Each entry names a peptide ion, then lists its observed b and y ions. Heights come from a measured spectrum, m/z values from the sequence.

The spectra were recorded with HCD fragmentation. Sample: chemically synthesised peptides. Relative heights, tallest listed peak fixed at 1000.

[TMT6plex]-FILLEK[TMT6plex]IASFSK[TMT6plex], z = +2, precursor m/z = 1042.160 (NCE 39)
```
1480.914 = 80 y9;
1386.912 = 90 b8;
1367.830 = 170 y8;
1315.875 = 180 b7;
1238.787 = 180 y7;
1202.791 = 360 b6;
881.529 = 370 y6;
854.526 = 110 b11++;
854.045 = 150 y11++;
845.533 = 480 b5;
797.503 = 260 y10++;
768.445 = 680 y5;
740.961 = 200 y9++;
737.476 = 100 b9++;
716.491 = 460 b4;
697.408 = 500 y4;
693.960 = 120 b8++;
658.441 = 130 b7++;
619.897 = 330 y7++;
610.376 = 270 y3;
603.407 = 880 b3;
601.899 = 140 b6++;
490.323 = 870 b2;
463.308 = 530 y2;
377.239 = 1000 b1;
376.276 = 720 y1
```

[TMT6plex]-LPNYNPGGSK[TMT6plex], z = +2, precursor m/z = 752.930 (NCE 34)
```
1162.605 = 420 y9;
1065.553 = 30 y8;
1042.552 = 10 b8;
951.510 = 70 y7;
928.509 = 10 b6;
831.456 = 200 b5;
788.446 = 170 y6;
717.413 = 90 b4;
674.403 = 810 y5;
581.806 = 190 y9++;
577.351 = 70 y4;
554.350 = 70 b3;
520.329 = 70 y3;
463.308 = 60 y2;
440.307 = 20 b2;
376.276 = 90 y1;
343.254 = 1000 b1;
337.705 = 50 y5++
```

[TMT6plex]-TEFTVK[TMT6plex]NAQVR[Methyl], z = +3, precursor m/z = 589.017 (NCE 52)
```
958.600 = 20 y6;
807.445 = 90 b5;
708.377 = 270 b4;
639.877 = 60 b7++;
607.329 = 280 b3;
601.342 = 70 y5;
582.855 = 80 b6++;
487.299 = 70 y4;
460.260 = 590 b2;
331.218 = 310 b1;
288.203 = 80 y2;
189.135 = 1000 y1
```

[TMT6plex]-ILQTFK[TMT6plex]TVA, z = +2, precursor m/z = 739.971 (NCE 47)
```
1136.688 = 30 y8;
1023.604 = 20 y7;
895.545 = 60 y6;
832.513 = 60 b5;
794.497 = 60 y5;
685.445 = 170 b4;
647.429 = 110 y4;
645.913 = 10 b7++;
595.389 = 50 b6++;
584.397 = 350 b3;
456.338 = 460 b2;
343.254 = 1000 b1
```

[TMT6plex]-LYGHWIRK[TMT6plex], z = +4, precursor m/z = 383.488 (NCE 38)
```
700.398 = 60 b4;
594.846 = 90 y7++;
563.339 = 640 b3;
532.377 = 20 y2;
513.314 = 220 y6++;
506.318 = 460 b2;
484.803 = 200 y5++;
416.274 = 850 y4++;
376.276 = 360 y1;
350.703 = 40 b4++;
343.254 = 1000 b1;
323.538 = 130 y5+++;
323.234 = 200 y3++;
266.692 = 40 y2++
```

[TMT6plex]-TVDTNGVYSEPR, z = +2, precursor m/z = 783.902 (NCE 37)
```
1392.684 = 90 b11;
1295.632 = 70 b10;
1236.585 = 80 y11;
1166.589 = 50 b9;
1137.517 = 60 y10;
1079.557 = 70 b8;
1022.490 = 250 y9;
921.442 = 30 y8;
916.494 = 150 b7;
817.425 = 170 b6;
807.400 = 850 y7;
760.404 = 70 b5;
651.310 = 60 y5;
646.361 = 110 b4;
545.313 = 520 b3;
488.246 = 40 y4;
430.286 = 120 b2;
401.214 = 30 y3;
331.218 = 260 b1;
272.172 = 1000 y2;
175.119 = 310 y1
```

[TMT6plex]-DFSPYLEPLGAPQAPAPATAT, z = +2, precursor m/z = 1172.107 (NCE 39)
```
1419.736 = 50 b11;
1348.699 = 50 b10;
1291.677 = 50 b9;
1178.593 = 50 b8;
1081.540 = 710 b7;
952.498 = 500 b6;
924.479 = 230 y10;
839.414 = 670 b5;
699.367 = 50 y8;
676.350 = 70 b4;
628.330 = 180 y7;
579.298 = 1000 b3;
531.277 = 40 y6;
492.266 = 480 b2;
460.240 = 750 y5;
363.187 = 30 y4;
345.197 = 570 b1;
292.150 = 110 y3;
191.103 = 50 y2;
120.066 = 30 y1
```

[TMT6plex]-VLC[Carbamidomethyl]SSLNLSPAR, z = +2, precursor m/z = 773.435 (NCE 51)
```
1104.547 = 20 y10;
1003.544 = 80 b7;
944.516 = 30 y9;
889.501 = 50 b6;
857.484 = 20 y8;
776.417 = 340 b5;
689.385 = 310 b4;
657.368 = 40 y6;
602.353 = 350 b3;
543.325 = 60 y5;
442.323 = 530 b2;
430.241 = 110 y4;
343.209 = 240 y3;
329.239 = 1000 b1;
246.156 = 40 y2;
175.119 = 890 y1
```

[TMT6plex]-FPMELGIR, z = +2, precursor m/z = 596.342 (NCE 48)
```
904.480 = 50 b6;
847.459 = 50 b5;
815.444 = 270 y7;
734.374 = 360 b4;
718.392 = 80 y6;
605.332 = 280 b3;
587.351 = 50 y5;
474.291 = 130 b2;
458.309 = 500 y4;
377.239 = 960 b1;
345.224 = 160 y3;
288.203 = 80 y2;
175.119 = 1000 y1
```

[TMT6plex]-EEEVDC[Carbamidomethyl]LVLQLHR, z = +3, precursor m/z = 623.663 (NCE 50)
```
1104.508 = 10 b7;
991.424 = 90 b6;
878.557 = 20 y7;
831.393 = 610 b5;
765.473 = 110 y6;
716.366 = 230 b4;
666.405 = 190 y5;
617.298 = 1000 b3;
553.320 = 110 y4;
488.255 = 550 b2;
425.262 = 110 y3;
359.213 = 330 b1;
312.178 = 140 y2;
175.119 = 470 y1;
156.593 = 10 y2++
```

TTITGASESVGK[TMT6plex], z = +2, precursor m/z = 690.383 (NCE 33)
```
1064.578 = 440 y9;
963.531 = 620 y8;
906.509 = 220 y7;
835.472 = 810 y6;
748.440 = 380 y5;
619.398 = 670 y4;
532.793 = 70 y9++;
532.366 = 380 y3;
433.297 = 1000 y2;
417.234 = 110 b4;
376.276 = 290 y1;
316.187 = 60 b3;
203.103 = 230 b2
```

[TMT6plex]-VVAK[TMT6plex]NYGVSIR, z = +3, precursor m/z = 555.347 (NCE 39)
```
1335.795 = 10 y10;
1236.726 = 20 y9;
1133.708 = 10 b6;
808.431 = 80 y7;
745.461 = 150 b10++;
694.388 = 60 y6;
688.919 = 480 b9++;
668.401 = 480 y10++;
645.403 = 390 b8++;
618.867 = 220 y9++;
595.869 = 700 b7++;
583.348 = 70 y8++;
567.358 = 210 b6++;
531.325 = 150 y5;
499.344 = 90 b3;
485.826 = 370 b5++;
474.303 = 30 y4;
428.805 = 170 b4++;
428.307 = 220 b2;
375.235 = 90 y3;
329.239 = 510 b1;
288.203 = 80 y2;
175.119 = 1000 y1
```

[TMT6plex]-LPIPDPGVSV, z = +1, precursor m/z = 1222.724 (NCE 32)
```
1105.646 = 20 b9;
1018.613 = 60 b8;
919.545 = 30 b7;
880.477 = 160 y9;
783.425 = 30 y8;
765.471 = 1000 b5;
670.341 = 420 y7;
650.444 = 10 b4;
573.288 = 30 y6;
553.391 = 980 b3;
458.261 = 670 y5;
440.307 = 280 b2;
343.254 = 910 b1
```